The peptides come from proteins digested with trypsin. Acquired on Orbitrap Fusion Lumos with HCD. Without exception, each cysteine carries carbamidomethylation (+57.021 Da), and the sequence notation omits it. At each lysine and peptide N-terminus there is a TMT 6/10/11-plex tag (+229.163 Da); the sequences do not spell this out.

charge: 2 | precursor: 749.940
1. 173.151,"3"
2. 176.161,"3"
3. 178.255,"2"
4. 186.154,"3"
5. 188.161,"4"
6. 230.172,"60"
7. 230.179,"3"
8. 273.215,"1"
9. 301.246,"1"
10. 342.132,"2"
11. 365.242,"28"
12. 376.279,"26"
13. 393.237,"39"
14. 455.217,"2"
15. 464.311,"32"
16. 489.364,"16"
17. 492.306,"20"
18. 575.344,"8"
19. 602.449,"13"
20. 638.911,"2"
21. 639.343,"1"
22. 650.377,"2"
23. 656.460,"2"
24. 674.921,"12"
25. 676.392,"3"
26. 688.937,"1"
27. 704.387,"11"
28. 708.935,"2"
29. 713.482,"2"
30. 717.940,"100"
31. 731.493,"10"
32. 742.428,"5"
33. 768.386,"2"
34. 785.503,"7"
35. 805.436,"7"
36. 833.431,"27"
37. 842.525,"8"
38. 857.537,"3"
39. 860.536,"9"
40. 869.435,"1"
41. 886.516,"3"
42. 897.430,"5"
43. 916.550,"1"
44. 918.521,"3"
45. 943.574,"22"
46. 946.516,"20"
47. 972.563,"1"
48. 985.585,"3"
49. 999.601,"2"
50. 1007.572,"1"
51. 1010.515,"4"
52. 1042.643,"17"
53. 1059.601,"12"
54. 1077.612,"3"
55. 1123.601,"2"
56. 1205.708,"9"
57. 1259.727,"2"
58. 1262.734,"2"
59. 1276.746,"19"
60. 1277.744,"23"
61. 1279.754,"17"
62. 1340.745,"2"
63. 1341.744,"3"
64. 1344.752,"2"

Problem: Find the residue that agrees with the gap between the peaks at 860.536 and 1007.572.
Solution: Subtraction gives 147.036, which matches the residue mass of methionine (M) with oxidation (147.035).

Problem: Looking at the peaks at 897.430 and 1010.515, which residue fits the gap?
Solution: The interval measures 113.085 and matches leucine or isoleucine (L/I), residue mass 113.084.

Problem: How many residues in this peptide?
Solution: Number of residues: 8.

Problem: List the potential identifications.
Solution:
1. YVM(+15.99)EELLK (prob. 0.99)

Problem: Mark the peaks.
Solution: {"parent-CH4SO++": 717.940, "cleaved tag": 230.172, "b1": 393.237, "a2": 464.311, "a1": 365.242, "b5-CH4SO": 833.431, "y1": 376.279, "y6-CH4SO": 943.574, "b2": 492.306, "b6-CH4SO": 946.516, "y7-CH4SO": 1042.643, "y2": 489.364, "y3": 602.449, "b7-CH4SO": 1059.601, "b4-CH4SO": 704.387, "y4": 731.493, "y5": 860.536, "b3-CH4SO": 575.344, "y5-H2O": 842.525, "b5": 897.430, "b6": 1010.515, "y4-H2O": 713.482, "b4": 768.386, "b7": 1123.601, "b3": 639.343, "a5": 869.435, "y6": 1007.572}

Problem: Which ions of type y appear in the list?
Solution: y1, y2, y3, y4, y5 and y6.